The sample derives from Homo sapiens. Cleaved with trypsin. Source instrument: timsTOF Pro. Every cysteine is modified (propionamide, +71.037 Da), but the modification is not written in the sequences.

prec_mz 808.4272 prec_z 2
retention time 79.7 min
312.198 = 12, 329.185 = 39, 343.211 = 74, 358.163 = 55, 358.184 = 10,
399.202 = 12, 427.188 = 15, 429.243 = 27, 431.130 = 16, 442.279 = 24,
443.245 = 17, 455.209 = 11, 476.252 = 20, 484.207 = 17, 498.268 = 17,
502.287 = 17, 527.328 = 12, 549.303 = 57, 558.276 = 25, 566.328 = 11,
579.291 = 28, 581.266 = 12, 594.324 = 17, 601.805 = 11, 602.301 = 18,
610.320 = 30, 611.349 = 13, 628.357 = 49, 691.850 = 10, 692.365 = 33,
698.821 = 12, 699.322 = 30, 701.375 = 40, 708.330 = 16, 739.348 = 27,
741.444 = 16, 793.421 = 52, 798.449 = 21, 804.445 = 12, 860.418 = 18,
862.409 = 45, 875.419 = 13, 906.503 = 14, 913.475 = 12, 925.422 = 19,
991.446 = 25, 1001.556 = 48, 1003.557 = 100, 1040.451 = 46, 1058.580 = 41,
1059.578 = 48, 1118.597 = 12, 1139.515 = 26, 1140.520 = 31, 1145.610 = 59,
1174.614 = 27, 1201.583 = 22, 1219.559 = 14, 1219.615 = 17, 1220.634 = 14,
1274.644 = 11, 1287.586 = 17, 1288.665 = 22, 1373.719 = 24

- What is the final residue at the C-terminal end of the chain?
  Residue: arginine (R).

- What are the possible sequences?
  #1 IEDLSGPYIWVPAR (high, 99%)

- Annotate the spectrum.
  - y3, 343.211
- y4, 442.279
- y5, 628.357
- y6, 741.444
- y8, 1001.556
- y9, 1058.580
- y10, 1145.610
- y12, 1373.719
- b3, 358.163
- b5, 558.276
- b8, 875.419
- y9 M+1, 1059.578

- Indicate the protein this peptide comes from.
  Disks large homolog 4 (DLG4, P78352), residues 708 to 721.

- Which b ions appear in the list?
  b3, b5 and b8.

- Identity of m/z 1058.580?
  It is y9 at m/z 1058.580: the last 9 residues (GPYIWVPAR), charge 1+.